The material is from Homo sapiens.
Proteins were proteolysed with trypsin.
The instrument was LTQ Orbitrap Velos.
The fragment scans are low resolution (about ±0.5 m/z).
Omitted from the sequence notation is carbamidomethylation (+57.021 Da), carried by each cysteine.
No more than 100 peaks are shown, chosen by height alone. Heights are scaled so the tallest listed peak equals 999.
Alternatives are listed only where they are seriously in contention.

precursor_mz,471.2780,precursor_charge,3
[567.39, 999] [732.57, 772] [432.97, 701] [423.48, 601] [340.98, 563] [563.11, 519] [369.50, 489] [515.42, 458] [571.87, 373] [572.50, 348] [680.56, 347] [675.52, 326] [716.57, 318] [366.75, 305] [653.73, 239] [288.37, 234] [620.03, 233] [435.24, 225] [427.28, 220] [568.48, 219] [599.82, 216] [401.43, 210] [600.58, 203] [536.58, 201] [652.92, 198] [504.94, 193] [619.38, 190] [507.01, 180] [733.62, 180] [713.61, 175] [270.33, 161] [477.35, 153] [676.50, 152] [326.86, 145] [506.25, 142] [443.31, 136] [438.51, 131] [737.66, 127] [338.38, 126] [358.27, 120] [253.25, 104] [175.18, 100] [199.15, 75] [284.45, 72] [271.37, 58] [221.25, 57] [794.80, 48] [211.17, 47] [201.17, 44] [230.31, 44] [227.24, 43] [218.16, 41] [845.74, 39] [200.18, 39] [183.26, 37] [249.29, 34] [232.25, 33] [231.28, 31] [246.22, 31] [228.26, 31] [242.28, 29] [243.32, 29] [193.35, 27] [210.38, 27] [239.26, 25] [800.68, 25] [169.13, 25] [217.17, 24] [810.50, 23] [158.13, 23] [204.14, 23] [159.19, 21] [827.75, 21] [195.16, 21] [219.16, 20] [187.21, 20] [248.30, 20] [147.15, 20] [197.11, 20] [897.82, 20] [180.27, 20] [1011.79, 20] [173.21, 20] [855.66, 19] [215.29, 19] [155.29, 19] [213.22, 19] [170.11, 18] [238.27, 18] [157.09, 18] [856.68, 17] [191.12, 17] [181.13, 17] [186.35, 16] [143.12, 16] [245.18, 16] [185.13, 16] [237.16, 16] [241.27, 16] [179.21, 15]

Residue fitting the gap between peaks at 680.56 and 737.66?
That is a gap of 57.10, so it matches glycine (G) (residue mass 57.02).

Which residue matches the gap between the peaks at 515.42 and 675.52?
The residue matching the gap of 160.10 is cysteine (C) with carbamidomethylation, residue mass 160.03.

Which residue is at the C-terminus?
Residue: arginine (R).

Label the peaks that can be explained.
175.18	y1 +R
288.37	y2 +L
401.43	y3 +I
515.42	y4 +N
675.52	y5 +C
338.38	y5^2
732.57	y6 +G
366.75	y6^2
423.48	y7^2 +L
571.87	y10^2 +PSI
270.33	b2 +IR
567.39	b5 +PSI
284.45	b5^2
680.56	b6 +L
340.98	b6^2
737.66	b7 +G
369.50	b7^2
506.25	b9^2 +CN
563.11	b10^2 +I
619.38	b11^2 +L
253.25	b2-NH3
242.28	a2
568.48	b5 iso1
676.50	y5 iso1
733.62	y6 iso1

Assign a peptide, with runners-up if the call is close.
IRPSILGCNILR, high, 99%

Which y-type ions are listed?
y1, y2, y3, y4, y5, y6, y7 and y10.

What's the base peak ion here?
The identity of the m/z 567.39 peak is b5: the first 5 residues (IRPSI), charge 1+.